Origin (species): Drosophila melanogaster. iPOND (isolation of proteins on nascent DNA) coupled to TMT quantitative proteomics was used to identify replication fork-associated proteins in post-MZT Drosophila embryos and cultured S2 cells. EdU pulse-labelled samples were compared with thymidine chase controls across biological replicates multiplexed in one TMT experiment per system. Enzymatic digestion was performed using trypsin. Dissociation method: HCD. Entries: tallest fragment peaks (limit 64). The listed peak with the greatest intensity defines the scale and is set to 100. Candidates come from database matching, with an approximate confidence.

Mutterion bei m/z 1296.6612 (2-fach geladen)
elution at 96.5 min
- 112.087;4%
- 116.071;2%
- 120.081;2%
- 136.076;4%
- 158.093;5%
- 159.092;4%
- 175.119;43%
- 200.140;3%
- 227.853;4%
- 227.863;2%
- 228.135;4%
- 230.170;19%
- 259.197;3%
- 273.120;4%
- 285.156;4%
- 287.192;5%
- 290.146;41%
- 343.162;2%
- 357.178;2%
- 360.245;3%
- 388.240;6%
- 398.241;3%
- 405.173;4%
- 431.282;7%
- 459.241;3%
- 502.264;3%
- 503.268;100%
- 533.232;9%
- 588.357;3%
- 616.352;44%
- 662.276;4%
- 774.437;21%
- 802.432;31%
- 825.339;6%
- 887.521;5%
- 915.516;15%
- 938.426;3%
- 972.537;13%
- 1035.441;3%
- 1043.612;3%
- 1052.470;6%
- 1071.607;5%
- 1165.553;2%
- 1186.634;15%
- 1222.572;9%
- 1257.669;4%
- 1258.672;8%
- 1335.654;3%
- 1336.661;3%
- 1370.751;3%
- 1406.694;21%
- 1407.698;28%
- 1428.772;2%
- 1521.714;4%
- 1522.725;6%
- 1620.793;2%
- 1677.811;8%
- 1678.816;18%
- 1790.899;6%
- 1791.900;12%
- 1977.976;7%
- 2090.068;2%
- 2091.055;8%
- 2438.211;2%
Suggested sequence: [TMT6plex]-GTDLWLGVDALGLNIYEQDDR (confidence 99%)
Mods: a TMT 6/10/11-plex tag on the N-terminus
Chemical formula: C112[13C]4H179N28[15N]O38
Calculated monoisotopic mass: 2591.3070 Da
Observed mass: 2591.308 Da
Peaks accounted for: 112.09 -> Imm-R-17, 136.08 -> Imm-Y, 158.09 -> y1-17, 159.09 -> Imm-W, 175.12 -> y1, 200.14 -> internal-LN-28, 228.14 -> internal-LN, 230.17 -> whole tag, 259.20 -> a1, 273.12 -> y2-17, 285.16 -> internal-GLN, 287.19 -> b1, 290.15 -> y2, 343.16 -> internal-GVDA, 357.18 -> internal-DALG, 360.25 -> a2, 388.24 -> b2, 398.24 -> internal-LGLN, 405.17 -> y3, 503.27 -> b3, 533.23 -> y4, 588.36 -> a4, 616.35 -> b4, 662.28 -> y5, 774.44 -> a5, 802.43 -> b5, 825.34 -> y6, 887.52 -> a6, 915.52 -> b6, 938.43 -> y7, 972.54 -> b7, 1035.44 -> y8-17, 1043.61 -> a8, 1052.47 -> y8, 1071.61 -> b8, 1165.55 -> y9, 1186.63 -> b9, 1222.57 -> y10, 1257.67 -> b10, 1335.65 -> y11, 1336.66 -> y11 iso1, 1370.75 -> b11, 1406.69 -> y12, 1407.70 -> y12 iso1, 1521.71 -> y13, 1522.73 -> y13 iso1, 1620.79 -> y14, 1677.81 -> y15, 1790.90 -> y16, 1791.90 -> y16 iso1, 2090.07 -> y18